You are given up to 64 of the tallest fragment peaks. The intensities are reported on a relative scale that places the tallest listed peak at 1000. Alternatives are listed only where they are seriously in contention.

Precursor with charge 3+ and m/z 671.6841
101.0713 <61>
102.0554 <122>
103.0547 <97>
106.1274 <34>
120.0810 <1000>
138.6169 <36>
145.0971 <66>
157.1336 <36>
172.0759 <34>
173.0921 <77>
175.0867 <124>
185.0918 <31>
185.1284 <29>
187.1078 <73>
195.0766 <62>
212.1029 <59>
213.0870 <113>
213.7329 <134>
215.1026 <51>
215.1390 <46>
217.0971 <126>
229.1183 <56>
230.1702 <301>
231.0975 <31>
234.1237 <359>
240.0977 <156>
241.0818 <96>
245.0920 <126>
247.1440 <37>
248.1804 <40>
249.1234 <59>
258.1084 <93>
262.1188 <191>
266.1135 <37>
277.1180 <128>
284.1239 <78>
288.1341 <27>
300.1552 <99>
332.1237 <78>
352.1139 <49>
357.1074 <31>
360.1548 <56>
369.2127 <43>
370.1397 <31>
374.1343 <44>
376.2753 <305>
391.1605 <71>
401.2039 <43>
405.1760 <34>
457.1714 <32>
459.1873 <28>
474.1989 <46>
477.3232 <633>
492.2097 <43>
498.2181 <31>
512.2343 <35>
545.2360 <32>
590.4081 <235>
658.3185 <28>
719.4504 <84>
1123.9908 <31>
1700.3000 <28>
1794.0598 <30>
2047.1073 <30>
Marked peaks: 120.0810 -> imm F, 477.3232 -> y2, 234.1237 -> a2, 376.2753 -> y1, 230.1702 -> tag ion, 590.4081 -> y3, 262.1188 -> b2, 240.0977 -> int(EQ-H2O), 277.1180 -> int(FE), 245.0920 -> b2-NH3, 102.0554 -> imm E, 213.0870 -> int(ET-H2O), 300.1552 -> int(ALD), 258.1084 -> int(EQ), 719.4504 -> y4, 173.0921 -> int(TA), 187.1078 -> int(DV-CO), 391.1605 -> b3, 145.0971 -> int(TA-CO), 101.0713 -> imm Q, 249.1234 -> int(FE-CO), 229.1183 -> int(LD), 215.1026 -> int(DV), 215.1390 -> int(IT), 474.1989 -> b4-H2O, 374.1343 -> b3-NH3, 492.2097 -> b4, 401.2039 -> int(TALD), 247.1440 -> int(VF), 157.1336 -> int(AL-CO), 405.1760 -> int(FEQ), 545.2360 -> b5-H2O, 231.0975 -> int(ET), 185.1284 -> int(AL), 658.3185 -> b6-H2O
Sequence: NFETALDVFEQEITK[TMT6plex]
Chance of being right: 99%
Modifications: a TMT 6/10/11-plex tag on K15; Formula: C88[13C]4H142N19[15N]O30; Precursor mass error: -0.0 ppm; Matched intensity: 76%; Bonds covered: 7 of 14; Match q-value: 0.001; Protein's organism: Drosophila melanogaster; Observed mass: 2012.030 Da

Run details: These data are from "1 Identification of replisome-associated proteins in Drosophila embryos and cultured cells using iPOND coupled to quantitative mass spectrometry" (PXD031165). Sample from Drosophila melanogaster. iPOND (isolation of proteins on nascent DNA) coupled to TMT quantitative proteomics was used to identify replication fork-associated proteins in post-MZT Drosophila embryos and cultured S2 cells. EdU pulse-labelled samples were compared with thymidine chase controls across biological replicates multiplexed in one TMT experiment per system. The sample: material: whole embryos; time: 3-5 h after egg laying (post-MZT); extract: iPOND streptavidin pull-down of EdU-labelled nascent chromatin; multiplexed conditions: EdU pulse and thymidine chase replicates. Proteolysis was carried out with trypsin. Tandem mass spectra were obtained by HCD.